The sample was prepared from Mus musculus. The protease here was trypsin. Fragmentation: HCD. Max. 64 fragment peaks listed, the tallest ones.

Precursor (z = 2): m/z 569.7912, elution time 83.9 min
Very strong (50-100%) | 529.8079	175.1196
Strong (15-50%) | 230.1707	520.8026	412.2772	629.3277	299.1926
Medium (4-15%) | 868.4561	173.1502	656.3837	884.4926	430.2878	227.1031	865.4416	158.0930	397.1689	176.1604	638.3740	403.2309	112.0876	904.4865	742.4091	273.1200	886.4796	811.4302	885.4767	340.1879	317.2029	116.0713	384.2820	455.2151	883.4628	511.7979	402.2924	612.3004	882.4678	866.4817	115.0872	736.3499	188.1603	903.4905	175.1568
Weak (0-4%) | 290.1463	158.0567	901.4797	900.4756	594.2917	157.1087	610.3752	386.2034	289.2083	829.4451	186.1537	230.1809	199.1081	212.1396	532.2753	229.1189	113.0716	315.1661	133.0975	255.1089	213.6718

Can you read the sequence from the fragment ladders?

At charge 2+, a precursor m/z of 569.7912 gives a neutral mass of 1137.568 Da.

The y series is read from the C-terminus and starts from water plus a proton (19.018):
y1 175.1196: +156.1018 = R
y2 290.1463: +115.0267 = D
y3 403.2309: +113.0846 = L/I
y4 532.2753: +129.0444 = E
y5 629.3277: +97.0524 = P
y6 742.4091: +113.0814 = L/I
Step from the final y ion to the whole peptide (MH+): 396.17 = S(+79.97) with the terminal +229.16

b series, read from the N-terminus, beginning at a proton (1.007):
b1 397.1689: +396.1616 = S(+79.97) with the terminal +229.16
b? 736.3499: +339.1810 = residues not identified by this step
Subtracting water and the last b ion from MH+: 384.21 = residues not identified by this step

This spectrum was matched to (tmt)-S(ph)LPELDR, which has a computed mass of 1137.563 Da. These steps cannot tell L from I.

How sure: very strong
Ion assignments:
y1	175.1196
y2	290.1463
y3	403.2309
y4	532.2753
y5	629.3277
y5^2	315.1661
y6	742.4091
b1	397.1689
b4	736.3499
y1-H2O	157.1087
y1-NH3	158.0930
y2-NH3	273.1200
y3-NH3	386.2034
y5-NH3	612.3004
b2-H3PO4	412.2772
b4-H3PO4	638.3740
b6-H3PO4	866.4817
parent-H3PO4^2	520.8026
int LPE	340.1879
int PELD	455.2151
Imm-R-NH3	112.0876
tag ion	230.1707